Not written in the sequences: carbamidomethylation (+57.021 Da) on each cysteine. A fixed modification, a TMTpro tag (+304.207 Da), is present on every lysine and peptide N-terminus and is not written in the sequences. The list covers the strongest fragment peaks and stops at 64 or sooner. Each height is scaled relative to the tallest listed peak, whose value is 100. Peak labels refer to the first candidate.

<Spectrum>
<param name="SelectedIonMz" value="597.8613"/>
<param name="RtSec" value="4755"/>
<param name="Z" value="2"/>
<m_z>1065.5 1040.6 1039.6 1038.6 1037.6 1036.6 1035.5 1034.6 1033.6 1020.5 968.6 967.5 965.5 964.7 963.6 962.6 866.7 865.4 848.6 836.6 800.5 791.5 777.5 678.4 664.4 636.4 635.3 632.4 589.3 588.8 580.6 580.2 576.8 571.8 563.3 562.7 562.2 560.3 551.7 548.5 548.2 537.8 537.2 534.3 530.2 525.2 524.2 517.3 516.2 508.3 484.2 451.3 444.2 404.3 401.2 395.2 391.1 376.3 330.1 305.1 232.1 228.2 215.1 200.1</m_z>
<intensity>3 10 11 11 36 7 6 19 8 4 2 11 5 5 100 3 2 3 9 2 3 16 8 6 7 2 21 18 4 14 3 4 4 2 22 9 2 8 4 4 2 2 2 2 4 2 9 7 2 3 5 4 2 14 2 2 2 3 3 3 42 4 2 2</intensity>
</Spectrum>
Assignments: 232.1 -> y2, 678.4 -> y6, 791.5 -> y7, 404.3 -> b1, 517.3 -> b2, 664.4 -> b3, 777.5 -> b4, 848.6 -> b5, 963.6 -> b6, 1020.5 -> b7, 215.1 -> y2-NH3, 330.1 -> y3-NH3, 401.2 -> y4-NH3, 376.3 -> a1, 588.8 -> precursor-H2O 2+, 964.7 -> b6 13C
ID: VIFLADGR (99%)
Modifications: only the fixed ones; Explained intensity: 45%; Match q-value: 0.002; Protein match: Methionine ABC transporter ATP-binding protein (KY5_3285, A0A291Q9Z3)

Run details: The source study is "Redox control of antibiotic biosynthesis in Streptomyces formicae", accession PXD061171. Sample origin: Streptomyces formicae. Conditions of this sample: material: whole-cell biomass; medium: SFM agar; time: 5 days growth. Enzyme used for proteolysis: trypsin. MS2 spectra: CID, acquired on Orbitrap Eclipse. Expect fragment mass errors of up to 0.5 m/z.